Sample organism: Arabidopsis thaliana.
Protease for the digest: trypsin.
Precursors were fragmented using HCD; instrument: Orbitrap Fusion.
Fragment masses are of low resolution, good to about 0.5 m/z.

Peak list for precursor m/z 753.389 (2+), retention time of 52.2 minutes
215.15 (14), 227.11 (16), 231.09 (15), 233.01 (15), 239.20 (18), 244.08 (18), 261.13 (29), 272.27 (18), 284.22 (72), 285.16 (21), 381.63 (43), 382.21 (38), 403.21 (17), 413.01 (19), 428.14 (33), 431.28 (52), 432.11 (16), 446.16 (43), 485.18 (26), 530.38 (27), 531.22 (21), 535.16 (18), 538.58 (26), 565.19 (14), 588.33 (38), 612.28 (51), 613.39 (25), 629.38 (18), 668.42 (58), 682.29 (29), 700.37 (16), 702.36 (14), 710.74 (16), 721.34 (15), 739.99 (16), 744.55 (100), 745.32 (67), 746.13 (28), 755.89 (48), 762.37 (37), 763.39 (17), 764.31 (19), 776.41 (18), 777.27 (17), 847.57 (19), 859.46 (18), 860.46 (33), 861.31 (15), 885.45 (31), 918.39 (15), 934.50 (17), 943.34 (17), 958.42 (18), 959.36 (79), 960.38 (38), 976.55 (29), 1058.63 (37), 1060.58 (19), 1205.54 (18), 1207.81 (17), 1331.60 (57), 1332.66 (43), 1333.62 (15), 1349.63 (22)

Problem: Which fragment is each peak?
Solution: {"446.16": "y3+", "762.37": "y6+", "381.63": "y6++", "976.55": "y8+", "538.58": "y9++", "612.28": "y10++", "668.42": "y11++", "284.22": "b3+", "431.28": "b4+", "530.38": "b5+", "629.38": "b6+", "1060.58": "b10+", "1331.60": "b12+", "859.46": "y7-H2O+", "958.42": "y8-H2O+", "1205.54": "y10-NH3+", "403.21": "a4+", "744.55": "prec-H2O++", "432.11": "b4+ M+1", "763.39": "y6+ M+1", "1332.66": "b12+ M+1"}

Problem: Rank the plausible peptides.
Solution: GLIFVVDSNDRDR - 0.99

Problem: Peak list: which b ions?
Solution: b3, b4, b5, b6, b10 and b12.

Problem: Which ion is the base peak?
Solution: Ion: prec-H2O++. m/z: 744.55. Corresponds to the whole peptide after loss of water.